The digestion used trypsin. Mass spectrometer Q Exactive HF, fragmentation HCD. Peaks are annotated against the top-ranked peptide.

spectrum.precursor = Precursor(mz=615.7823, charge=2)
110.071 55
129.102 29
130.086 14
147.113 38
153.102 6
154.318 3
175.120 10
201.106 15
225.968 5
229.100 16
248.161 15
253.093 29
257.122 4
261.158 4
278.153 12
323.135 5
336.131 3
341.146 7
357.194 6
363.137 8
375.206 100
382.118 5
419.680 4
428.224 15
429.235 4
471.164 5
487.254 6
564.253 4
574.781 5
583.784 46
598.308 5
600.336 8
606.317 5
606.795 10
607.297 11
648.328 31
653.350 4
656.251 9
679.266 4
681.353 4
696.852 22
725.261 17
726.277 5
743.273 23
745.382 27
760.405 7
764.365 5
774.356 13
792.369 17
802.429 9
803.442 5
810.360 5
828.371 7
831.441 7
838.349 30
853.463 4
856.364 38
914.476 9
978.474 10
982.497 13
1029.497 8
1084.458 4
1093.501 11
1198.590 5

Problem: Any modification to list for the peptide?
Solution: Yes. Modification(s): oxidation on M3.

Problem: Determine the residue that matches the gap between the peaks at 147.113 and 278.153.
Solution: The observed gap, 131.040, agrees with the residue mass of methionine (M), 131.040.

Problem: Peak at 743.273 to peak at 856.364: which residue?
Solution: The spacing of 113.091 matches leucine or isoleucine (L/I), whose residue mass is 113.084.

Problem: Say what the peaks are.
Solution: 147.113 y1 | 278.153 y2 | 375.206 y3 | 760.405 y8 | 831.441 y9 | 978.474 y10 | 1093.501 y11 | 253.093 b2 | 471.164 b4 | 656.251 b7 | 743.273 b8 | 856.364 b9 | 1084.458 b11 | 129.102 y1-H2O | 130.086 y1-NH3 | 357.194 y3-H2O | 914.476 y10-CH4SO | 1029.497 y11-CH4SO | 336.131 b3-CH4SO | 382.118 b3-H2O | 725.261 b8-H2O | 363.137 b8-H2O++ | 792.369 b9-CH4SO | 838.349 b9-H2O | 419.680 b9-H2O++ | 828.371 a9 | 583.784 parent-CH4SO++ | 201.106 int PM-CO | 229.100 int PM | 257.122 int AGGA | 110.071 immonium H

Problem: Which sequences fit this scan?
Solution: HDM[+15.9949]AGGASIPMK
ID confidence: almost certain

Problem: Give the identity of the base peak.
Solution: The annotation at m/z 375.206 is y3, which stands for the last 3 residues (PMK), charge 1+.

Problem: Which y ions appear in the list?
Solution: y1, y2, y3, y8, y9, y10 and y11.

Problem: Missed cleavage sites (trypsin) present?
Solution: No missed cleavages.

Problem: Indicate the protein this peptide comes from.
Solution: Tetraspanin (LOC118287442, A0A2U9B330), residues 235 to 246 (not unique: other genes encoding it, 1).